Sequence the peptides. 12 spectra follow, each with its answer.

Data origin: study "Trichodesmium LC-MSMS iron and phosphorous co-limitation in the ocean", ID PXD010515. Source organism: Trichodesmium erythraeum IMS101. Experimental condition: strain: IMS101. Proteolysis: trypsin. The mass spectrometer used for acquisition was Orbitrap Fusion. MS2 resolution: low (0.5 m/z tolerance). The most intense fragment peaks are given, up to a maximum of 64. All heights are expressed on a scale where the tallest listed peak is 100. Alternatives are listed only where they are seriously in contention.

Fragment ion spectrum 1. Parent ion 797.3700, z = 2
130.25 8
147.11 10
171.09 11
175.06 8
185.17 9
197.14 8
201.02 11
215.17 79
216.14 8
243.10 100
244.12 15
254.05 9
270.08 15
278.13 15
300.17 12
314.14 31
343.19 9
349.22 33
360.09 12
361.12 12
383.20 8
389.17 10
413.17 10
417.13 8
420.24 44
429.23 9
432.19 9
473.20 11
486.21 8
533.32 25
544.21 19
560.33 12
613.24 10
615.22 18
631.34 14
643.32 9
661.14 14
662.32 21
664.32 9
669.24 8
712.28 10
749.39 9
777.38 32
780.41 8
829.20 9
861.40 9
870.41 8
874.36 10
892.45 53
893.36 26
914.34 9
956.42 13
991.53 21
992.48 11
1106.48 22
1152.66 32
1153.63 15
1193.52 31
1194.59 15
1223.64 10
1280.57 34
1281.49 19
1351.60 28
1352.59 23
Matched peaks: 147.11 = y_1 | 215.17 = a_2 | 243.10 = b_2 | 278.13 = y_2 | 314.14 = b_3 | 349.22 = y_3 | 383.20 = b_4-H2O | 389.17 = y_7++ | 420.24 = y_4 | 533.32 = y_5 | 662.32 = y_6 | 777.38 = y_7 | 874.36 = y_8-H2O | 892.45 = y_8 | 893.36 = y_8 isotope | 914.34 = b_9-H2O | 991.53 = y_9 | 992.48 = y_9 isotope | 1106.48 = y_10 | 1193.52 = y_11 | 1194.59 = y_11 isotope | 1280.57 = y_12 | 1281.49 = y_12 isotope | 1351.60 = y_13 | 1352.59 = y_13 isotope
Peptide call: LEASSDVDDELAAMK
Certainty: high
Mods: none; Bonds covered: 13 of 14; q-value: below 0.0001; Protein match: Phage shock protein A, PspA (Tery_4081, Q10XD4); Residues: 200-214; Protein's organism: Trichodesmium erythraeum

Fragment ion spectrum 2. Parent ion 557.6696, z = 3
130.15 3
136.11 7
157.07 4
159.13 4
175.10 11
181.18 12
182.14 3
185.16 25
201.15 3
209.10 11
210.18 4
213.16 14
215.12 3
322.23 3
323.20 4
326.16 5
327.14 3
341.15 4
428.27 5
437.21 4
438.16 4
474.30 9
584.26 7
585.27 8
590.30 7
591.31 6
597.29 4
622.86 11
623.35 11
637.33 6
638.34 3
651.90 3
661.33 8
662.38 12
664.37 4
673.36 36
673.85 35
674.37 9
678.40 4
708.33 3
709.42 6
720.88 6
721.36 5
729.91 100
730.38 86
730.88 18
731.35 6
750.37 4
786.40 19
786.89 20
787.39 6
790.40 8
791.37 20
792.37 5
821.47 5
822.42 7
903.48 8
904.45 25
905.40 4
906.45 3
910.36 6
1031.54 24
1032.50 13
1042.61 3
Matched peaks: 136.11 = imm Y | 157.07 = y_1-H2O | 175.10 = y_1 | 185.16 = a_2 | 209.10 = y_3++ | 213.16 = b_2 | 326.16 = b_3 | 474.30 = y_4 | 622.86 = y_11++ | 637.33 = y_5 | 638.34 = y_5 isotope | 673.36 = y_12++ | 729.91 = y_13++ | 750.37 = y_6 | 786.89 = y_14++ | 821.47 = y_7 | 1031.54 = y_9 | 1032.50 = y_9 isotope
Peptide call: VLITGRPLALYGIER
Certainty: high
Mods: none; Bonds covered: 11 of 14; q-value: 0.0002; Protein match: Pentapeptide repeat (Tery_0271, Q119S0); Residues: 434-448; Protein's organism: Trichodesmium erythraeum

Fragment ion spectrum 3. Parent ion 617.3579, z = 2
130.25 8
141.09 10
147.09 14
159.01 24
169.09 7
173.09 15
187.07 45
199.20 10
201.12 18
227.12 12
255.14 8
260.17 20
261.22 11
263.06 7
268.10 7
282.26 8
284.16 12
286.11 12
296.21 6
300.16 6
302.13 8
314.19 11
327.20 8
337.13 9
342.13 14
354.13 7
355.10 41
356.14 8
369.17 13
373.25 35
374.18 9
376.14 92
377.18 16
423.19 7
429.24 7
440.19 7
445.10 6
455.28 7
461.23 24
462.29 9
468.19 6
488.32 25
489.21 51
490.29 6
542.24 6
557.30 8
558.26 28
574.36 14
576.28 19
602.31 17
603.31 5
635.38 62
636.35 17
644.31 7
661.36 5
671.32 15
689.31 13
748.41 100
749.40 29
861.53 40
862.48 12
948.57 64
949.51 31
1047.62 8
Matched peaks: 147.09 = y_1 | 159.01 = a_2 | 169.09 = b_2-H2O | 187.07 = b_2 | 260.17 = y_2 | 268.10 = b_3-H2O | 286.11 = b_3 | 355.10 = b_4-H2O | 356.14 = b_4-H2O isotope | 373.25 = y_3 | 374.18 = y_3 isotope | 468.19 = b_5-H2O | 488.32 = y_4 | 635.38 = y_5 | 636.35 = y_5 isotope | 748.41 = y_6 | 749.40 = y_6 isotope | 861.53 = y_7 | 862.48 = y_7 isotope | 948.57 = y_8 | 949.51 = y_8 isotope | 1047.62 = y_9
Peptide call: ADVSILFDLIK
Certainty: high
Mods: none; Bonds covered: 9 of 10; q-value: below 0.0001; Protein match: GCN5-related N-acetyltransferase (Tery_4425, Q10WG1); Residues: 14-24; Protein's organism: Trichodesmium erythraeum

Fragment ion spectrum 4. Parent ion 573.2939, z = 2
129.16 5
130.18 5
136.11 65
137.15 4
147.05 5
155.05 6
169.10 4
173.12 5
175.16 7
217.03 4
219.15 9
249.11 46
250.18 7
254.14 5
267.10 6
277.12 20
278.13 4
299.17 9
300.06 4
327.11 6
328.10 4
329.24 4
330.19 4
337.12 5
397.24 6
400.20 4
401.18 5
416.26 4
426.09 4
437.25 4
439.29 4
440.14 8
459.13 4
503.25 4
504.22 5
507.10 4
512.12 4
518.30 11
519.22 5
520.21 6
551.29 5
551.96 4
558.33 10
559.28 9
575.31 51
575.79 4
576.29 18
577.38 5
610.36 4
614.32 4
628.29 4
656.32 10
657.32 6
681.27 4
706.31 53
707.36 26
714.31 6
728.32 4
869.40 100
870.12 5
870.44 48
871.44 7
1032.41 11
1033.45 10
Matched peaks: 136.11 = imm Y | 175.16 = y_1 | 249.11 = a_2 | 277.12 = b_2 | 440.14 = b_3 | 518.30 = y_4 | 519.22 = y_4 isotope | 558.33 = y_5-NH3 | 575.31 = y_5 | 628.29 = b_5 | 706.31 = y_6 | 707.36 = y_6 isotope | 869.40 = y_7 | 1032.41 = y_8
Peptide call: LYYMGPVFR
Certainty: high
Mods: none; Bonds covered: 6 of 8; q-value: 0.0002; Protein match: Histidine--tRNA ligase (hisS, Q118Q2); Residues: 102-110; Protein's organism: Trichodesmium erythraeum

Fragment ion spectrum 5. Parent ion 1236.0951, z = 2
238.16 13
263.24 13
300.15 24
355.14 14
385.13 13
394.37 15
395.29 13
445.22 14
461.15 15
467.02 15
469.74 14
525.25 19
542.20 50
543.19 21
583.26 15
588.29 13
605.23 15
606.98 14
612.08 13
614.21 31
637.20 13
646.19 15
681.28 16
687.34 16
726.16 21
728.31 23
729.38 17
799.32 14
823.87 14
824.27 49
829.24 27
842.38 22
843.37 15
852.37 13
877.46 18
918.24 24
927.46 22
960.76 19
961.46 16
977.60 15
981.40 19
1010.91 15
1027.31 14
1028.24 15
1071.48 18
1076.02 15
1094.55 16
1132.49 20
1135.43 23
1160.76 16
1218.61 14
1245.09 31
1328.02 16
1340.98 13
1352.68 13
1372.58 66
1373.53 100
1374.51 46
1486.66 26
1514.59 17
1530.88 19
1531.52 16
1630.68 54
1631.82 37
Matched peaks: 355.14 = b_3 | 525.25 = y_4-NH3 | 542.20 = y_4 | 543.19 = y_4 isotope | 728.31 = y_6 | 799.32 = y_7 | 824.27 = b_7-H2O | 842.38 = b_7 | 843.37 = b_7 isotope | 852.37 = y_8-H2O | 927.46 = y_9 | 981.40 = b_9-NH3 | 1071.48 = a_10 | 1218.61 = y_12 | 1372.58 = y_14
Peptide call: LLQNC[Carbamidomethyl]NVVGTPGSGFGAAGEGYFR
Certainty: fairly high
Mods: carbamidomethylation on C5; Bonds covered: 8 of 23; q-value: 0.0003; Protein match: LL-diaminopimelate aminotransferase (dapL, Q10ZC3); Residues: 365-388; Protein's organism: Trichodesmium erythraeum

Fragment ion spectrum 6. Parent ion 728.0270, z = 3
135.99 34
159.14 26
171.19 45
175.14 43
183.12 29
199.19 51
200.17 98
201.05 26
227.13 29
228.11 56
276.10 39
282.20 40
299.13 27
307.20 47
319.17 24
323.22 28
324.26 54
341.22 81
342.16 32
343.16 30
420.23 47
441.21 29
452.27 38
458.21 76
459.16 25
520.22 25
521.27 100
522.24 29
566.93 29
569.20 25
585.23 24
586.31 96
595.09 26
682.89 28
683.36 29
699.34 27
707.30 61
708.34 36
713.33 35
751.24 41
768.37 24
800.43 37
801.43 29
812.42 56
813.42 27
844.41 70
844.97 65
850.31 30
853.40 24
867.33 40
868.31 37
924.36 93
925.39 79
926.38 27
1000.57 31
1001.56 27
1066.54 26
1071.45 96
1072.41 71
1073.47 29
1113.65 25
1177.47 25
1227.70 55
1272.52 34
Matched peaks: 159.14 = imm W | 175.14 = y_1 | 199.19 = a_2 | 227.13 = b_2 | 420.23 = y_4 | 452.27 = b_4-H2O | 521.27 = y_5 | 522.24 = y_5 isotope | 585.23 = b_5 | 707.30 = y_6 | 708.34 = y_6 isotope | 713.33 = b_6 | 812.42 = b_7 | 813.42 = b_7 isotope | 850.31 = y_7-NH3 | 867.33 = y_7 | 924.36 = y_8 | 1071.45 = y_9 | 1072.41 = y_9 isotope
Peptide call: LIDQDQVVTVFGC[Carbamidomethyl]WTSASR
Certainty: high
Mods: carbamidomethylation on C13; Bonds covered: 11 of 18; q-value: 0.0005; Protein match: Extracellular ligand-binding receptor (Tery_0130, Q11A49); Residues: 102-120; Protein's organism: Trichodesmium erythraeum

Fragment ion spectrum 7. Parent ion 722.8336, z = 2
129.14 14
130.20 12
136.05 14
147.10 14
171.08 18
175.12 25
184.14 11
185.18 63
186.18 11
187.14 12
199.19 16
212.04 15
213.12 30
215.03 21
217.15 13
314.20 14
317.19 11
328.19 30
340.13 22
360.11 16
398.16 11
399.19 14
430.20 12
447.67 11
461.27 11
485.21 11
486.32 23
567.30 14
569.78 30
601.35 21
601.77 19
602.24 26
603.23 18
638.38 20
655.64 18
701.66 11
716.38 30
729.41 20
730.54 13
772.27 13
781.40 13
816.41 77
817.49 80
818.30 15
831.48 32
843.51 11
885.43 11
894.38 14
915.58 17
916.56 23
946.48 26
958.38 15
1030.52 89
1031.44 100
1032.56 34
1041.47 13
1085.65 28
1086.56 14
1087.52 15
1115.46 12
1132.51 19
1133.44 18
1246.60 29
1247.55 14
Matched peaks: 136.05 = imm Y | 171.08 = a_2 | 175.12 = y_1 | 199.19 = b_2 | 716.38 = y_5 | 729.41 = b_6 | 831.48 = y_6 | 946.48 = y_7 | 1115.46 = b_9-H2O | 1132.51 = y_8 | 1246.60 = y_9 | 1247.55 = y_9 isotope
Peptide call: TPNWDDIYQHR
Certainty: fairly high
Mods: none; Bonds covered: 6 of 10; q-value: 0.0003; Protein match: Glycogen debranching enzyme GlgX (Tery_5016, Q10UZ6); Residues: 129-139; Protein's organism: Trichodesmium erythraeum

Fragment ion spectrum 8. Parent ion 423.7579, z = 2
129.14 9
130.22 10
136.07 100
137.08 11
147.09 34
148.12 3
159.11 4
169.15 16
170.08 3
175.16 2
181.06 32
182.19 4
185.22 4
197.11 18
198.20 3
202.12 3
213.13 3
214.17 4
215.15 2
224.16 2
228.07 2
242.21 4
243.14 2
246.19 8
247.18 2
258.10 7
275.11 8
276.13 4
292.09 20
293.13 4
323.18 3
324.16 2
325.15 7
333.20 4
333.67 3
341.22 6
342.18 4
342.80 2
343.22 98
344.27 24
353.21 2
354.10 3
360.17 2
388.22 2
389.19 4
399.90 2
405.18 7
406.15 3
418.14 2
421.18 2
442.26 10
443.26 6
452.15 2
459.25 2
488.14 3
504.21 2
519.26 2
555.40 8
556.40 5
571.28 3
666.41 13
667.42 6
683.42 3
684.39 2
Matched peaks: 129.14 = y_1-H2O | 147.09 = y_1 | 246.19 = y_2 | 275.11 = b_2-NH3 | 292.09 = b_2 | 325.15 = y_3-H2O | 343.22 = y_3 | 388.22 = b_3-NH3 | 405.18 = b_3 | 442.26 = y_4 | 504.21 = b_4 | 555.40 = y_5 | 666.41 = y_6-NH3 | 667.42 = y_6-NH3 isotope
Peptide call: YQLVPVK
Certainty: high
Mods: none; Bonds covered: 5 of 6; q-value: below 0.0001; Protein match: Peptidase M61 (Tery_1038, Q117B4); Residues: 573-579; Protein's organism: Trichodesmium erythraeum

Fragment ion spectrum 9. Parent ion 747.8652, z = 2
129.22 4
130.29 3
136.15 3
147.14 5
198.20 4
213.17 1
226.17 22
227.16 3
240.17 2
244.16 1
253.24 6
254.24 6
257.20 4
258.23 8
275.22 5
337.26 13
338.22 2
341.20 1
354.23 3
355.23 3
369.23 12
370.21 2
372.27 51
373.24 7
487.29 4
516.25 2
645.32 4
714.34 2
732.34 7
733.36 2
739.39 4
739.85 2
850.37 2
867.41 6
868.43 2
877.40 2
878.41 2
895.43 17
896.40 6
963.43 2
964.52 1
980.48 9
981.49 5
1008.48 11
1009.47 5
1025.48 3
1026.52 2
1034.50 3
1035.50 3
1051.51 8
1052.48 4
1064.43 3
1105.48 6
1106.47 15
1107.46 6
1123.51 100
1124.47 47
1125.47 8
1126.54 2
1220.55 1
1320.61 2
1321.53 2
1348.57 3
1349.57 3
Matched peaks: 136.15 = imm Y | 147.14 = y_1 | 226.17 = a_2 | 254.24 = b_2 | 257.20 = y_2-H2O | 258.23 = y_2-NH3 | 275.22 = y_2 | 341.20 = a_3 | 354.23 = y_3-H2O | 355.23 = y_3-NH3 | 369.23 = b_3 | 370.21 = b_3 isotope | 372.27 = y_3 | 373.24 = y_3 isotope | 487.29 = y_4 | 516.25 = b_4 | 645.32 = b_5 | 714.34 = b_6-H2O | 732.34 = b_6 | 733.36 = b_6 isotope | 850.37 = y_7 | 867.41 = a_7 | 877.40 = b_7-H2O | 895.43 = b_7 | 896.40 = b_7 isotope | 980.48 = a_8 | 1008.48 = b_8 | 1009.47 = b_8 isotope | 1105.48 = b_9-H2O | 1106.47 = b_9-NH3 | 1107.46 = b_9-NH3 isotope | 1123.51 = b_9 | 1124.47 = b_9 isotope | 1220.55 = b_10 | 1348.57 = b_11 | 1349.57 = b_11 isotope
Peptide call: RPDFESYIDPQK
Certainty: high
Mods: none; Bonds covered: 10 of 11; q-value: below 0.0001; Protein match: phosphoribulokinase (Tery_3654, Q10YF7); Residues: 164-175; Protein's organism: Trichodesmium erythraeum

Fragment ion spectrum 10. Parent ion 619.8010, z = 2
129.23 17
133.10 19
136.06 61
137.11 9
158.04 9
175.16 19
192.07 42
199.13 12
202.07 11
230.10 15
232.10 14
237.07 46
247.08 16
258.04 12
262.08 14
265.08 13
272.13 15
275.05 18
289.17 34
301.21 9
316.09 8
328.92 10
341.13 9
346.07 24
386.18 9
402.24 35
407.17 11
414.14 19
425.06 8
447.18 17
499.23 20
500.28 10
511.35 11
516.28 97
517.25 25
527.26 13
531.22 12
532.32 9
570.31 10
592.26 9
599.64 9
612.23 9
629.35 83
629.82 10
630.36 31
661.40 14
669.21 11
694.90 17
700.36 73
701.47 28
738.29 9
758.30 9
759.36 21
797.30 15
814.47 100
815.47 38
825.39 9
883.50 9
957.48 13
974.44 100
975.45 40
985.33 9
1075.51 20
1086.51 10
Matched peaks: 158.04 = y_1-NH3 | 175.16 = y_1 | 232.10 = y_2 | 237.07 = a_2 | 247.08 = b_2-H2O | 265.08 = b_2 | 272.13 = y_3-NH3 | 289.17 = y_3 | 402.24 = y_4 | 407.17 = b_3-H2O | 425.06 = b_3 | 499.23 = y_5-NH3 | 516.28 = y_5 | 517.25 = y_5 isotope | 592.26 = b_5-H2O | 629.35 = y_6 | 700.36 = y_7 | 701.47 = y_7 isotope | 814.47 = y_8 | 815.47 = y_8 isotope | 957.48 = y_9-NH3 | 974.44 = y_9 | 975.45 = y_9 isotope | 1075.51 = y_10
Peptide call: YTC[Carbamidomethyl]NAINLGGR
Certainty: high
Mods: carbamidomethylation on C3; Bonds covered: 10 of 10; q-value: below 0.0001; Protein match: FeS assembly protein SufD (Tery_4357, Q10WM5); Residues: 276-286; Protein's organism: Trichodesmium erythraeum

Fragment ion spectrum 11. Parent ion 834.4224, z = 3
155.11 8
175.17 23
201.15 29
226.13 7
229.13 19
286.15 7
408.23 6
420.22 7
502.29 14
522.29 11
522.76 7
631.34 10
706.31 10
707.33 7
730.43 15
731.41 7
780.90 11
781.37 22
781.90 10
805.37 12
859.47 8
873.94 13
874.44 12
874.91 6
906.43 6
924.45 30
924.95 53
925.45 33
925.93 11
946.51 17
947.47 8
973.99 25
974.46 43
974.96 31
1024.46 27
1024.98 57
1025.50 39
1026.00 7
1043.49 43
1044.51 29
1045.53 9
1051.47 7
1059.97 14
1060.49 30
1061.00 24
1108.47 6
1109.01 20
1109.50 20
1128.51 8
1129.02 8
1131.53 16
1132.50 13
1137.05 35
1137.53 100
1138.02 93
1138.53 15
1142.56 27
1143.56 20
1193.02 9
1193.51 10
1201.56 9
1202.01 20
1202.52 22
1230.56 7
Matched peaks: 175.17 = y_1 | 201.15 = a_2 | 229.13 = b_2 | 286.15 = b_3 | 502.29 = y_4 | 522.29 = y_9++ | 631.34 = y_5 | 730.43 = y_6 | 731.41 = y_6 isotope | 781.37 = y_13++ | 859.47 = y_7 | 873.94 = y_15++ | 924.95 = y_16++ | 946.51 = y_8 | 947.47 = y_8 isotope | 974.46 = y_17++ | 1024.98 = y_18++ | 1025.50 = y_9-H2O | 1043.49 = y_9 | 1044.51 = y_9 isotope | 1060.49 = y_19++ | 1109.01 = y_20++ | 1137.53 = y_21++ | 1142.56 = y_10 | 1143.56 = y_10 isotope | 1202.01 = y_22++
Peptide call: VEGPATVTADRFDVPSEVEVIDR
Certainty: high
Mods: none; Bonds covered: 17 of 22; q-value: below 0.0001; Protein match: DNA-directed RNA polymerase subunit alpha (rpoA, Q110D1); Residues: 101-123; Protein's organism: Trichodesmium erythraeum

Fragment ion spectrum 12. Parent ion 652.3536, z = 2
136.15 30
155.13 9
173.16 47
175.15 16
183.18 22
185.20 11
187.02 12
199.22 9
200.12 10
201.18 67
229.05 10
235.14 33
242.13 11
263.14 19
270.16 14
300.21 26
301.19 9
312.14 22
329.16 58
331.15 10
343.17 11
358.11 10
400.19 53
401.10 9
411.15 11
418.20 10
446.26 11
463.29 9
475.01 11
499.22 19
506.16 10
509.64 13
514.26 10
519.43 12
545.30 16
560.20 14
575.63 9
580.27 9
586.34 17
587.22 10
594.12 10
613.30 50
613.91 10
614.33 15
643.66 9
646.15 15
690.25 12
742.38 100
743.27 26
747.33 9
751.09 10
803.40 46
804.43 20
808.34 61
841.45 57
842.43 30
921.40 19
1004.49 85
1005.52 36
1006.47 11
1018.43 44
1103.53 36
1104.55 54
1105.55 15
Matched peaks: 136.15 = imm Y | 173.16 = a_2 | 175.15 = y_1 | 183.18 = b_2-H2O | 201.18 = b_2 | 300.21 = b_3 | 312.14 = y_3-NH3 | 329.16 = y_3 | 400.19 = y_4 | 401.10 = y_4 isotope | 463.29 = b_4 | 499.22 = y_5 | 613.30 = y_6 | 742.38 = y_7 | 743.27 = y_7 isotope | 841.45 = y_8 | 842.43 = y_8 isotope | 1004.49 = y_9 | 1005.52 = y_9 isotope | 1103.53 = y_10
Peptide call: SIVYVENVAPGR
Certainty: high
Mods: none; Bonds covered: 9 of 11; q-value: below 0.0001; Protein match: Methyltransferase type 12 (Tery_0121, Q11A56); Residues: 76-87; Protein's organism: Trichodesmium erythraeum